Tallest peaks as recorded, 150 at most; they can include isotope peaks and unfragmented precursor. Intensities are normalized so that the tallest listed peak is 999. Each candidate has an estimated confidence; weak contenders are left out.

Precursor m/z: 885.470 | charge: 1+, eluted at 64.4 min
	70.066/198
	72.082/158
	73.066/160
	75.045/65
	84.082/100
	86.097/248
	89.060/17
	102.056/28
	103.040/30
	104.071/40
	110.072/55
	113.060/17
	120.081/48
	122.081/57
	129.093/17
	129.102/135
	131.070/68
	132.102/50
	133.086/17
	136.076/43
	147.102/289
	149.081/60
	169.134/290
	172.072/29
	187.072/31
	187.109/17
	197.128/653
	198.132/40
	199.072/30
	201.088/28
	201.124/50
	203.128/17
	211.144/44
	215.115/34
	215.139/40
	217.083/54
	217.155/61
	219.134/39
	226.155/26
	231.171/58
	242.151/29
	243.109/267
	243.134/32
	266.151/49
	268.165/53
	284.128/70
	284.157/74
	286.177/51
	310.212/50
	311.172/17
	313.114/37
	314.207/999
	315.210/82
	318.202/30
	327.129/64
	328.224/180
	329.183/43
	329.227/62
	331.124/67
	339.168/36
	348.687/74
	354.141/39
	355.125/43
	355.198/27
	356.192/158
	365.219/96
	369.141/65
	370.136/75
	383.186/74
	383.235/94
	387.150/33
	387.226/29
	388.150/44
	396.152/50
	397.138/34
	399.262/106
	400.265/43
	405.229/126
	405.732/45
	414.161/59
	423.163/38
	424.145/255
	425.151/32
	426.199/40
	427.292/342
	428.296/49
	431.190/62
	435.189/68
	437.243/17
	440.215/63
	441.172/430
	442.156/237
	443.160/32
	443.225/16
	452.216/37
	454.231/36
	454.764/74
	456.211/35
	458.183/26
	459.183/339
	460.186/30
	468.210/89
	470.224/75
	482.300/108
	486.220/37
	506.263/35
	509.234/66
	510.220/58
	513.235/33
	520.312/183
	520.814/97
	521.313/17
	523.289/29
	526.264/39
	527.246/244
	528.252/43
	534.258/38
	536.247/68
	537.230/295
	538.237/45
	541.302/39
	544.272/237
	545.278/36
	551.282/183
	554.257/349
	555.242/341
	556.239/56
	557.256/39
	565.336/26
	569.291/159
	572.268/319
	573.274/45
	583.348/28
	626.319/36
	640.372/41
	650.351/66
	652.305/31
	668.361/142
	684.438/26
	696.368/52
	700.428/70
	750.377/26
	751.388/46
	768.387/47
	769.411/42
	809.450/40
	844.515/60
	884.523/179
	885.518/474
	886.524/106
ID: SENGALPVV
Certainty: 99%
Chemical formula: C38H64N10O14
Calculated monoisotopic mass: 884.4603 Da
Cleavages seen: 7 of 8
Protein match: Exosome complex component CSL4 (EXOSC1, Q9Y3B2)
Protein positions: 45-53
Organism: Homo sapiens
Precursor neutral mass: 884.463 Da
Order taken from the database: S1-E2
Identified fragments: 70.07 imm. P | 72.08 imm. V | 86.10 imm. L/I | 102.06 imm. E | 217.08 b2+ | 217.16 y2+ | 242.15 internal-GAL | 243.11 internal-NGA | 310.21 internal-LPV | 314.21 y3+ | 315.21 y3+ isotope | 331.12 b3+ | 356.19 internal-NGAL | 370.14 b4-H2O+ | 388.15 b4+ | 427.29 y4+ | 428.30 y4+ isotope | 431.19 a5+ | 441.17 b5-H2O+ | 442.16 b5-NH3+ | 443.16 b5-NH3+ isotope | 459.18 b5+ | 460.19 b5+ isotope | 544.27 a6+ | 545.28 a6+ isotope | 554.26 b6-H2O+ | 555.24 b6-NH3+ | 572.27 b6+ | 573.27 b6+ isotope | 750.38 b8-H2O+ | 768.39 b8+

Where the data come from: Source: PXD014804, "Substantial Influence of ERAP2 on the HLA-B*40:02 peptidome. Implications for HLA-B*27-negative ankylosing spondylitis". organism=Homo sapiens. Sample conditions: strain: HMy2.C1R transfected with HLA-B*40:02; material: B lymphoblastoid cells; extract: HLA class I-bound peptides (W6/32 immunoaffinity, acid elution). No protease was used to prepare these peptides. Note that the data were acquired on Q Exactive with HCD fragmentation.